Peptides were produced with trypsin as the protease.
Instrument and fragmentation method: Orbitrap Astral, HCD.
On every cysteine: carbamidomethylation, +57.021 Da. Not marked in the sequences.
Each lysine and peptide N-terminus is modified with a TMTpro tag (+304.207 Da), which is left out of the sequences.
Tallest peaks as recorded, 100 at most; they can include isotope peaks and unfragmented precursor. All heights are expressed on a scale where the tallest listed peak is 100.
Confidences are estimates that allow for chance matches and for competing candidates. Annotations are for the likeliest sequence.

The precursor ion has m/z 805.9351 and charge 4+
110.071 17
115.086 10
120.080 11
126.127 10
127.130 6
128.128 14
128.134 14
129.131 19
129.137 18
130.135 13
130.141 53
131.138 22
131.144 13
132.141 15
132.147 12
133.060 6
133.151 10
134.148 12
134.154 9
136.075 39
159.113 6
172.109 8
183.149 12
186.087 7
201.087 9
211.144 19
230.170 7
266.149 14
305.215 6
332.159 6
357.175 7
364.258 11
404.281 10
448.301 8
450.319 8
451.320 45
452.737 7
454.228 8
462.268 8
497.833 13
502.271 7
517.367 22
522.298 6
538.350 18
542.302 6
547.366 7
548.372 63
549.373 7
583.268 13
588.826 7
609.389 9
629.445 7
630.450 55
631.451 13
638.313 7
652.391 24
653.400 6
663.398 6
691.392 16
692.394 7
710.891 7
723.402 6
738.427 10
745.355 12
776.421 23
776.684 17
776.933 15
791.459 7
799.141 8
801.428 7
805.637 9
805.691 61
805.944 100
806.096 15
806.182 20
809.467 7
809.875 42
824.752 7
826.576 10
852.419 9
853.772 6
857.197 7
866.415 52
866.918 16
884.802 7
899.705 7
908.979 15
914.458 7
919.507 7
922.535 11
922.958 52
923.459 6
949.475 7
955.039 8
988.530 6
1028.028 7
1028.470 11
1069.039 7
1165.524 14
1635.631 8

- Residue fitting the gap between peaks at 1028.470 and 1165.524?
  The match is histidine (H): gap 137.054, residue mass 137.059.

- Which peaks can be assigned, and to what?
  y1 451.320; y2 548.372; y3 663.398; y4 791.459; b3 638.313; b6 1028.470; b7 1165.524; b7++ 583.268; b10++ 745.355; b11++ 809.875; b12++ 866.415; b13++ 922.958; b15++ 1028.028; b13-NH3++ 914.458; b16-NH3++ 1069.039; p-H2O++++ 801.428; LNE internal 357.175; PLNE internal 454.228; H immonium 110.071; F immonium 120.080; Y immonium 136.075; whole tag 305.215; reporter 126.127; reporter 127.130; reporter 128.128; reporter 128.134; reporter 129.131; reporter 129.137; reporter 130.135; reporter 130.141; reporter 131.138; reporter 131.144; reporter 132.141; reporter 132.147; reporter 133.151; reporter 134.148; reporter 134.154; y2 13C 549.373; b12++ 13C 866.918; b13++ 13C 923.459

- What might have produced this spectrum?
  1. SMDENFHPLNELIPLVYIQDPK: 99%